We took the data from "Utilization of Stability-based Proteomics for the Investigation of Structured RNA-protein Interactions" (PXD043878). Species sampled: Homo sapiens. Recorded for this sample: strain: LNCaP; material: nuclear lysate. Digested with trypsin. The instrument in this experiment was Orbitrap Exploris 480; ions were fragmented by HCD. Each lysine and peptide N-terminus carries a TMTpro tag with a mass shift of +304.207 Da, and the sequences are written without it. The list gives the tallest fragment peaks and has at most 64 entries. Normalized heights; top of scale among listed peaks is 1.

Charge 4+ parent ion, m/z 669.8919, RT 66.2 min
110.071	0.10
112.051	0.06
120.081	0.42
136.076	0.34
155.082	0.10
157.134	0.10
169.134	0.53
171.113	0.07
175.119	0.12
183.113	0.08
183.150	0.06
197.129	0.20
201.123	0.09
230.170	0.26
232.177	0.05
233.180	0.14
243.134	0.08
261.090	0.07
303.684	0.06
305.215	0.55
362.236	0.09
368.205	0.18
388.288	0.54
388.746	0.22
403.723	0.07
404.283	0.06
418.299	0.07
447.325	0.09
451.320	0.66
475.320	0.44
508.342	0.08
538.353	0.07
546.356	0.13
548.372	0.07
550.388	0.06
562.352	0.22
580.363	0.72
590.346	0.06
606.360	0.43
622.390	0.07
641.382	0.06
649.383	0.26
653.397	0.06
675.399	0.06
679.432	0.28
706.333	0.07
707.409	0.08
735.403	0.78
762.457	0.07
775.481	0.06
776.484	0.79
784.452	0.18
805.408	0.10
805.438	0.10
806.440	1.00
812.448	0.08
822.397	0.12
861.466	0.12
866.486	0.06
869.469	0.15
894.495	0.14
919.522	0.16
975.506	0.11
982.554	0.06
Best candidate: GLMEAISEKYGLPVEK
Est. probability: 99%
Close rivals: none close
PTMs: only the fixed ones
Monoisotopic mass: 2675.5390 Da
Cleavages seen: 12 of 15
Observed mass: 2675.538 Da
Residues whose order the peaks leave open: S7-K9, Y10-G11
Labelled peaks:
451.320	y1+
580.363	y2+
679.432	y3+
776.484	y4+
388.746	y4++
362.236	b1+
475.320	b2+
606.360	b3+
735.403	b4+
806.440	b5+
919.522	b6+
784.452	b9++
894.495	b11++
562.352	y2-H2O+
447.325	a2+
707.409	a4+
169.134	int. PV-CO
171.113	int. GL
183.113	int. IS-H2O
197.129	int. PV
201.123	int. IS
261.090	int. ME
649.383	int. SEK
653.397	int. KYG
812.448	int. SEKY
136.076	immonium Y
305.215	cleaved tag